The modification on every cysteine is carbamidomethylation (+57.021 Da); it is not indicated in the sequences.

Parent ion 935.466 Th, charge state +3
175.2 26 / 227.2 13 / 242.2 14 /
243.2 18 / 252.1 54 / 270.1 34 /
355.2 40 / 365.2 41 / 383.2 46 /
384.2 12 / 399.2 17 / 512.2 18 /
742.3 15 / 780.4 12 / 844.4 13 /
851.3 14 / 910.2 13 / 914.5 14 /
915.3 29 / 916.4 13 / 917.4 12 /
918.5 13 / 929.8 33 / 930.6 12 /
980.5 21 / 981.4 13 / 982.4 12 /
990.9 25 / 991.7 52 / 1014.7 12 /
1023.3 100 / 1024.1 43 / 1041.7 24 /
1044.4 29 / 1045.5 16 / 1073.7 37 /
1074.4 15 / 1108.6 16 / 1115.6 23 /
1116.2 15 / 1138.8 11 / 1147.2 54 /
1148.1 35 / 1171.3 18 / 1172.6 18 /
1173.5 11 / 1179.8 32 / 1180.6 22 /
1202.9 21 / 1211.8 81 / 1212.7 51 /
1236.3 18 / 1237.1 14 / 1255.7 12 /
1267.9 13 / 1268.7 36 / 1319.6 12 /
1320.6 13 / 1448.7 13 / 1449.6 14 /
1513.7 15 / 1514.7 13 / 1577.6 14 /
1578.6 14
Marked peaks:
y1 +R	175.2
y6	844.4
y7 +A	915.3
y8 +E	1044.4
y9 +K	1172.6
y10 +F	1319.6
y11 +E	1448.7
y12 +E	1577.6
y14^2 +QI	910.2
y16^2 +PE	1023.3
y17^2 +T	1073.7
y18^2 +F	1147.2
y19^2 +E	1211.8
y20^2 +I	1267.9
b2 +[Formyl]-IK	270.1
b3 +I	383.2
b4 +E	512.2
y12-H2O^2	780.4
b2-H2O	252.1
b3-H2O	365.2
b6-H2O	742.3
a2	242.2
a3	355.2
b3 iso1	384.2
y7 iso1	916.4
y8 iso1	1045.5
y9 iso1	1173.5
y11 iso1	1449.6
y12 iso1	1578.6
Proposed peptide: [Formyl]-IKIEFTPEQIEEFKEAFM[Oxidation]LFDR, 0.80 / IK[Formyl]IEFTPEQIEEFKEAFM[Oxidation]LFDR, 0.05 / something unlisted, 0.15
Positional isomers that this scan does not fully resolve.
Source protein: Myosin light chain 3 (MYL3, P08590) | Residues: 42-63 | Neutral mass: 2803.376 Da

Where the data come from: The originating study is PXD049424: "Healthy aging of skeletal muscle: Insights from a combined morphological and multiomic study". The sample was taken from Homo sapiens. Label-free proteomic profiling of healthy human skeletal muscle biopsies from two groups, to describe molecular differences in muscle under physiological conditions. The proteomes of the two groups were compared as part of a combined morphological, transcriptomic and proteomic study. Experimental condition: material: skeletal muscle biopsy; clinical group: healthy (no neuromuscular disorder); extract: whole tissue protein lysate, tryptic digest. The protease here was trypsin. Fragmentation was carried out by HCD, with Orbitrap Fusion Lumos as the instrument. The fragment scans are low resolution (about ±0.5 m/z).